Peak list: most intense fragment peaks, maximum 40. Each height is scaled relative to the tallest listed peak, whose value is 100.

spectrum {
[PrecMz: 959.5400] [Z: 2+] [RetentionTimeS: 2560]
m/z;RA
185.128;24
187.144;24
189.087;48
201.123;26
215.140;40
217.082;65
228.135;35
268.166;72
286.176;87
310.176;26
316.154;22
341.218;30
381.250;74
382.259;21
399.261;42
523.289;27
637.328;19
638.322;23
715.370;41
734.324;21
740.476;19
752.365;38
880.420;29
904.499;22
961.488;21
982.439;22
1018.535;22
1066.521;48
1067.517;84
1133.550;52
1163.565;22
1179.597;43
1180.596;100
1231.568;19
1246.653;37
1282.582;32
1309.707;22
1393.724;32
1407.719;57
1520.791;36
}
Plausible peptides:
1. ALTLINILSVENNNVYK: 99%
Chemical formula: C86H144N22O27 | Calculated monoisotopic mass: 1917.0571 Da | Intensity explained: 36% | Bond coverage: 9 of 16 | Neutral mass: 1917.065 Da | Residues whose order the peaks leave open: A1-L2, I5-I7, S9-V10, E11-N12, N14-V15, Y16-K17
Ions assigned: b3 = 286.176, b4-H2O = 381.250, b3-H2O = 268.166, y9 = 1066.521, y10 = 1179.597, b4 = 399.261, int LIN = 341.218, y7 = 880.420, y4 = 523.289, y2 = 310.176, b2 = 185.128, y8-H2O = 961.488, y5 = 637.328

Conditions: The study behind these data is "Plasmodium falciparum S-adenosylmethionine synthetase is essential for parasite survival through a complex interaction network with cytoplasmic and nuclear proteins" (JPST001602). Conditions of this sample: organism: Plasmodium falciparum; strain: NF54; extract: streptavidin pull-down of biotinylated proteins; method: nanoLC-MS/MS Orbitrap Exploris 480 DDA positive mode. Digestion protease: trypsin. Fragmentation: HCD.